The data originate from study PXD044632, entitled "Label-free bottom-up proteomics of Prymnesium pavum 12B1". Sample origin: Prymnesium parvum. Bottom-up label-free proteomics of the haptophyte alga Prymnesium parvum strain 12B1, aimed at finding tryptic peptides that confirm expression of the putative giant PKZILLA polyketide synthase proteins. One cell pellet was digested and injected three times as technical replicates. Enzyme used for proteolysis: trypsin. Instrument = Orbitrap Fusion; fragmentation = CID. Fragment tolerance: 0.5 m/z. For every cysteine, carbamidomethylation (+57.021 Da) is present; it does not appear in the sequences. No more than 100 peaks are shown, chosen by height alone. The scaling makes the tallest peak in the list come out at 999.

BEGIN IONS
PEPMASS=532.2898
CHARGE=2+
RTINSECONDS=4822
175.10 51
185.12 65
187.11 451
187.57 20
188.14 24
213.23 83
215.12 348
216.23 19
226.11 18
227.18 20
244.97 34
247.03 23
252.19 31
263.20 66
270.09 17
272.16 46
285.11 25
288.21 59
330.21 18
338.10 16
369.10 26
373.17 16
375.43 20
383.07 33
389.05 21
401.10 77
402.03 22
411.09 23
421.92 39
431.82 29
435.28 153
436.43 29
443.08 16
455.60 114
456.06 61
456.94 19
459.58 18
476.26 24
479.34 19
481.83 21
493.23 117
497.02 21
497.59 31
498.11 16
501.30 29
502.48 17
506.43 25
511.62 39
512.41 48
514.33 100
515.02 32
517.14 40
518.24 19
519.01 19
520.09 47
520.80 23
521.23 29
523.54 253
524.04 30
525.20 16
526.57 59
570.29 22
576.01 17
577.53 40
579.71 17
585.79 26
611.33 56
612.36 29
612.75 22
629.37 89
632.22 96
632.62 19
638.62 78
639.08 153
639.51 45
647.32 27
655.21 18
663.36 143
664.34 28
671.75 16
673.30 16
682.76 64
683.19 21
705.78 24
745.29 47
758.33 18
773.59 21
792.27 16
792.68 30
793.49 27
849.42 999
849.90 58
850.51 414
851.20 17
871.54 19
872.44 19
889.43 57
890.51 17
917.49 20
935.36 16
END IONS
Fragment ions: {"175.10": "y1 +R", "288.21": "y2 +L", "435.28": "y3 +F", "663.36": "y5 +EV", "849.42": "y7 +GE", "215.12": "b2 +TL", "272.16": "b3 +G", "401.10": "b4 +E", "629.37": "b6 +EV", "889.43": "b8 +FL", "611.33": "b6-H2O", "187.11": "a2", "523.54": "parent-H2O 2+", "402.03": "b4 isotope", "436.43": "y3 isotope", "612.36": "b6-H2O isotope", "664.34": "y5 isotope", "890.51": "b8 isotope"}
Peptide call: TLGEEVFLR, probability 99%
Modifications: none
Calculated monoisotopic mass: 1062.5710 Da
Mass error: -5.6 ppm
Bonds covered: 6 of 8
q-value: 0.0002
Source protein: Protoporphyrinogen oxidase (AB1Y20_010338, A0AB34K745)
Protein positions: 223-231
Protein's organism: Prymnesium parvum
Neutral mass: 1062.565 Da